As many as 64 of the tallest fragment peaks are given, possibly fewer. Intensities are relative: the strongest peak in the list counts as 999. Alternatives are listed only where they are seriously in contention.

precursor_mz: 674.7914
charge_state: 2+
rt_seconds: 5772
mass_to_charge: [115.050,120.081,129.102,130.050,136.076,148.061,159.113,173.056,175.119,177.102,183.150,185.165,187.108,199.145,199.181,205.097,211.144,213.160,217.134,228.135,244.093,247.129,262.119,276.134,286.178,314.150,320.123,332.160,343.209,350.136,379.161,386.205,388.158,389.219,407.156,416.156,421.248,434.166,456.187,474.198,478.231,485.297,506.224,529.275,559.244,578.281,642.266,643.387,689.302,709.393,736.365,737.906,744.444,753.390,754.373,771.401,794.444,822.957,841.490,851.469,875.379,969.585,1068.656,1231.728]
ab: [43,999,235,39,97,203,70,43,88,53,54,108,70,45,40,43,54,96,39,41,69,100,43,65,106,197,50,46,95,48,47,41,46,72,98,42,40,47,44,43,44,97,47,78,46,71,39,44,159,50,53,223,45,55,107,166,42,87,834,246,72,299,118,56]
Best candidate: [Gln->pyro-Glu]-QFNTWC[Carbamidomethyl]GEPAR (very strong, 99%)
Modified residues: cyclisation to pyroglutamate on the N-terminus and carbamidomethylation on C6; Chemical formula: C59H81N17O18S; Calculated monoisotopic mass: 1347.5666 Da; Mass error: +1.2 ppm; Intensity explained: 24%; Backbone bonds with an ion: 5 of 10; Precursor neutral mass: 1347.568 Da; Stretches of unproven order: Q1-T4, G7-E8, P9-A10
Peaks accounted for:
  120.081 immonium F
  689.302 y6
  343.209 y3
  175.119 y1
  529.275 y5
  875.379 y7
  456.187 b4-H2O
  474.198 b4
  642.266 b5-H2O

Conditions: The protein sample was treated with trypsin for digestion. Fragmentation by HCD.